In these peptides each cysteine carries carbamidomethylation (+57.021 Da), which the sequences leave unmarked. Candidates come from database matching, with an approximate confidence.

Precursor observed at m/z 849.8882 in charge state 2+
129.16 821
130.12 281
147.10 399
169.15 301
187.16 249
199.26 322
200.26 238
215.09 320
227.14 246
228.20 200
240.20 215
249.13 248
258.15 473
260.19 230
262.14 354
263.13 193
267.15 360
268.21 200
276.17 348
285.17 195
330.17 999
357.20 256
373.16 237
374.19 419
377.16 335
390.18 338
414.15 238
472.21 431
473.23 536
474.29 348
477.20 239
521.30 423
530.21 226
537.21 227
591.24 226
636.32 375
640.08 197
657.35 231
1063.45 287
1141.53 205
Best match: YKEHFQDDVFNEK (prob. 99%)
Modifications: none
Explained intensity: 32%
Backbone bonds with an ion: 7 of 12
Source protein: Nicotinamide phosphoribosyltransferase (NAMPT, P43490)
Residues: 87-99
Species: Homo sapiens
Specificity: one end was not made by the enzyme
Order not fixed by the main ion series: Y1-E3, F5-D8
Fragment matches: 129.16: y1-18, 258.15: y2-18, 147.10: y1, 636.32: y5, 276.17: y2, 390.18: y3, 1063.45: b8, 373.16: y3-17, 537.21: y4, 530.21: a4, 1141.53: y9, 640.08: y10^2+

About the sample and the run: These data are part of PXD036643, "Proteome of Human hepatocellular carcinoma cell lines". Sample: Homo sapiens. Sample conditions: run type: fraction series; strain: HCCLM3; material: cultured cells; health: hepatocellular carcinoma; medium: DMEM with 10% fetal bovine serum; extract: whole-cell lysate tryptic peptides, high-pH reversed-phase fractionated; fraction: 2. Proteins were subjected to digestion with trypsin. The mass spectrometer used was Q Exactive HF, with HCD as the fragmentation method. Fragments were measured at unit resolution, so match them within 0.5 m/z.